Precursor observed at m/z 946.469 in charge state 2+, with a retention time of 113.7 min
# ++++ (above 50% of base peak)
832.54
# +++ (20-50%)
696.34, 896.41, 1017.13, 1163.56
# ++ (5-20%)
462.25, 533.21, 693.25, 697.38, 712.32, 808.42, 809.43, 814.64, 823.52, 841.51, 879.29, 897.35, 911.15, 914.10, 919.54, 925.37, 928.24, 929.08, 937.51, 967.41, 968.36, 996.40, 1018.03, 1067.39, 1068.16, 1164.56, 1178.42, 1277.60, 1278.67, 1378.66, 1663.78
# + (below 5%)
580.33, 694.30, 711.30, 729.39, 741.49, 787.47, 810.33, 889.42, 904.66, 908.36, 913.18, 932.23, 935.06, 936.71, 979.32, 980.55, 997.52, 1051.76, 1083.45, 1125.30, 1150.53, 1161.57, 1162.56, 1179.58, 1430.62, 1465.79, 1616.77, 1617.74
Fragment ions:
- 462.25: y3+
- 533.21: y4+
- 696.34: y5+
- 697.38: y5+ isotope
- 711.30: b7-H2O+
- 712.32: b7-NH3+
- 729.39: b7+
- 808.42: b8-H2O+
- 809.43: y6+
- 810.33: y6+ isotope
- 823.52: y15-H2O++
- 832.54: y15++
- 879.29: y7-NH3+
- 889.42: y16++
- 896.41: y7+
- 908.36: b9-NH3+
- 925.37: b9+
- 937.51: p-H2O++
- 967.41: y8+
- 968.36: y8+ isotope
- 979.32: b10-NH3+
- 996.40: b10+
- 997.52: b10+ isotope
- 1083.45: b11+
- 1163.56: y10+
- 1164.56: y10+ isotope
- 1178.42: b12-H2O+
- 1277.60: y11+
- 1278.67: y11+ isotope
- 1378.66: y12+
- 1430.62: b14+
- 1465.79: y13+
- 1616.77: b15+
- 1617.74: b15+ isotope
- 1663.78: y15+
Assignment: (cam)-GNPTSTNPVASIYAWTR (prob. 80%)
Neutral mass: 1890.923 Da

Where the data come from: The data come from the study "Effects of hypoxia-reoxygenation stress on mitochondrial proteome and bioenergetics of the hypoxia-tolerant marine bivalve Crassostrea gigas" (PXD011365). Sample: Magallana gigas. Experimental condition: material: gill mitochondria; extract: phosphoprotein-enriched mitochondrial proteins. Cleavage enzyme: trypsin. These are CID spectra. Fragment masses are of low resolution, good to about 0.5 m/z.